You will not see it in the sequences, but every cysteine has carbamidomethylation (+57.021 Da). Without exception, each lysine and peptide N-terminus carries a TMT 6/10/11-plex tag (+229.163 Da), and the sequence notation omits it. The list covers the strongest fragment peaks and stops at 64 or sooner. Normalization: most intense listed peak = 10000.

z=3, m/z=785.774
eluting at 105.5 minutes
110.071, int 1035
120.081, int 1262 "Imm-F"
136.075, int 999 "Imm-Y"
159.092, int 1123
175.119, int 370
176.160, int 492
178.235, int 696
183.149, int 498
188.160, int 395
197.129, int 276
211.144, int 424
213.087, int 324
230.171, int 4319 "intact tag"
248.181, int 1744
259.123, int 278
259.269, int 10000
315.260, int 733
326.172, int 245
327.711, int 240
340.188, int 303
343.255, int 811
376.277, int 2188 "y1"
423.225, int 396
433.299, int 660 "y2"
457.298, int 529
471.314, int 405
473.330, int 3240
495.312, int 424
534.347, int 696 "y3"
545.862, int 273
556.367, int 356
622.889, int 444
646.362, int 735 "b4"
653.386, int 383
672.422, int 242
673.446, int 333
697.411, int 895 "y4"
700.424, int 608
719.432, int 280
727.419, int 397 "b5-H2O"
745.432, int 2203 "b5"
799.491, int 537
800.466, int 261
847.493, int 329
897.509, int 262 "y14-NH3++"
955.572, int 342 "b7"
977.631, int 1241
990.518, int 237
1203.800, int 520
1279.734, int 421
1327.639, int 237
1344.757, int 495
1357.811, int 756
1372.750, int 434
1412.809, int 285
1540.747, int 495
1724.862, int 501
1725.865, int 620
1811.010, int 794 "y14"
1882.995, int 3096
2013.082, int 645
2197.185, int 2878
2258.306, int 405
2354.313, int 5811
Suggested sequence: SEVTVPLETLFNVYTGK
Estimated probability: 90%
Modified residues: only the fixed ones; Share of listed intensity explained: 25%; Taxon: Bacillus subtilis

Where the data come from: The sample material stems from Bacillus subtilis PY79. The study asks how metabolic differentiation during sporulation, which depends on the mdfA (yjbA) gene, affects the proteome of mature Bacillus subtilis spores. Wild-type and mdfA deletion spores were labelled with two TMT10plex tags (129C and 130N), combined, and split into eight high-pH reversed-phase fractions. The sample: strain: PY79; material: mature spores; extract: high pH reversed-phase peptide fraction; fraction: 6. Proteins were digested with trypsin. MS/MS acquired on Orbitrap Fusion.